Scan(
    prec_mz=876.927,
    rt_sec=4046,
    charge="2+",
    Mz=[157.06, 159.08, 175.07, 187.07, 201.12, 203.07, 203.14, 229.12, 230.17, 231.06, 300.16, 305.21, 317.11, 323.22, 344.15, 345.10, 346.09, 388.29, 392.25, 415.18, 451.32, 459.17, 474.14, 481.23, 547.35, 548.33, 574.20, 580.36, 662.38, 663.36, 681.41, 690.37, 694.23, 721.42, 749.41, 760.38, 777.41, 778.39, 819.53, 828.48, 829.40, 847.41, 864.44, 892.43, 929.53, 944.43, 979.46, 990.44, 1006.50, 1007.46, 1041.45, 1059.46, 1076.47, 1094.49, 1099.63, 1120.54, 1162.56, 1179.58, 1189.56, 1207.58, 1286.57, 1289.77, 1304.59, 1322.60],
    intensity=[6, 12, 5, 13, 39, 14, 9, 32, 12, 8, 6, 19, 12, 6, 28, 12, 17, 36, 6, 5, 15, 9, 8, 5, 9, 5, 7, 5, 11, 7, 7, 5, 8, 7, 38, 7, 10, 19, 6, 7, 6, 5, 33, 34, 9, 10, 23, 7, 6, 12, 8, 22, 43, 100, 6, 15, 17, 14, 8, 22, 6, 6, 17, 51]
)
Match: SDNK(tmtpro)DDDIDIDAI
Chance of being right: 0.99
Other candidates: none found
Formula: C66[13C]7H118N16[15N]2O31; Monoisotopic mass: 1751.8386 Da; Cleavages seen: 9 of 12; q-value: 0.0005
Peak annotations: 1094.49 [b7]; 1322.60 [b9]; 1076.47 [b7-H2O]; 201.12 [internal-DI-CO]; 749.41 [b4]; 864.44 [b5]; 229.12 [internal-DI]; 344.15 [internal-DDI]; 979.46 [b6]; 1207.58 [b8]; 305.21 [whole tag]; 778.39 [internal-K(tmtpro)DDD]; 346.09 [internal-DDD]; 1304.59 [b9-H2O]; 1179.58 [a8]; 203.07 [b2]; 187.07 [internal-DA]; 159.08 [internal-DA-CO]; 317.11 [b3]; 662.38 [internal-DNK(tmtpro)]; 777.41 [internal-DNK(tmtpro)D]; 459.17 [internal-DDDI]; 203.14 [y2]; 547.35 [internal-NK(tmtpro)]; 1189.56 [b8-H2O]; 231.06 [internal-DD]; 663.36 [internal-K(tmtpro)DD]; 721.42 [a4]; 300.16 [y3-H2O]; 415.18 [internal-DIDA]; 175.07 [a2]; 481.23 [b6-H2O++]; 548.33 [internal-K(tmtpro)D]; 847.41 [b5-NH3]

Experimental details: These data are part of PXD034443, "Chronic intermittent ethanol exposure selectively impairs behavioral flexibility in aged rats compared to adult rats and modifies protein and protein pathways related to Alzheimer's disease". The sample was obtained from Rattus norvegicus. The sample was digested using trypsin. Acquired on Q Exactive HF.